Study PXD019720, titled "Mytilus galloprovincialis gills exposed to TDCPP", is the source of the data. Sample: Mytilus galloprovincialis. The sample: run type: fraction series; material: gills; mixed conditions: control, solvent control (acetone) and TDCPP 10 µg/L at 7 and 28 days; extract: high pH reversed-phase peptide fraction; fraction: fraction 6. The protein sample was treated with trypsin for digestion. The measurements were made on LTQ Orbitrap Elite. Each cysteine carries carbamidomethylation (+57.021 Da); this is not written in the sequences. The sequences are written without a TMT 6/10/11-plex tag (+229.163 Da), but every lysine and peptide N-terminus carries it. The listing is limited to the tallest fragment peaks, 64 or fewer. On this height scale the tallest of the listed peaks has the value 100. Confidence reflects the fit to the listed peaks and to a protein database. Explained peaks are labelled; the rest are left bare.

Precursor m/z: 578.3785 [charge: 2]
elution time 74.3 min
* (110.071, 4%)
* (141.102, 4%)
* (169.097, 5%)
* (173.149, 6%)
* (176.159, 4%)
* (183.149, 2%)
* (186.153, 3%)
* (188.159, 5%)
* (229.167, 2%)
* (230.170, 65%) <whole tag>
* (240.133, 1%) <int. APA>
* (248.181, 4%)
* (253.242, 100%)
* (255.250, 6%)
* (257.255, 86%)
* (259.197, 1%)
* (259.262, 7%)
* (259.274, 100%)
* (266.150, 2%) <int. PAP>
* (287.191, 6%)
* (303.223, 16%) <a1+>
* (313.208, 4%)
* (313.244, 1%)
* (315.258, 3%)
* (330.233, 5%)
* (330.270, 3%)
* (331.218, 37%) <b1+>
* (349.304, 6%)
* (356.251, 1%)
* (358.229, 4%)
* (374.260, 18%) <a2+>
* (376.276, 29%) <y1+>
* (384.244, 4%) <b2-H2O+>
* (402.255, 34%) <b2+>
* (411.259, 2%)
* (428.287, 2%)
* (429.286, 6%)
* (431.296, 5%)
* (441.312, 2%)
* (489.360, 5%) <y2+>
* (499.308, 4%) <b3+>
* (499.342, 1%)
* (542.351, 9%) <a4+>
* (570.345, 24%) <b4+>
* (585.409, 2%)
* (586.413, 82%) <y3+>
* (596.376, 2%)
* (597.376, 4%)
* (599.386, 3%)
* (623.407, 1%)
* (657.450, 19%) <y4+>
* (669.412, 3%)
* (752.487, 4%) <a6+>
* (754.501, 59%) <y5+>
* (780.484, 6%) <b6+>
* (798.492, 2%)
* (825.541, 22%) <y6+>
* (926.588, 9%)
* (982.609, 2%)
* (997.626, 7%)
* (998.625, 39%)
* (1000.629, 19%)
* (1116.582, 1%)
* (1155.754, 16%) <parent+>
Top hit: TAPAPLK (secure)
Mods: only the fixed ones
Calculated monoisotopic mass: 1154.7429 Da
Share of listed intensity explained: 48%
Backbone bonds with an ion: 6 of 6
Stretches of unproven order: none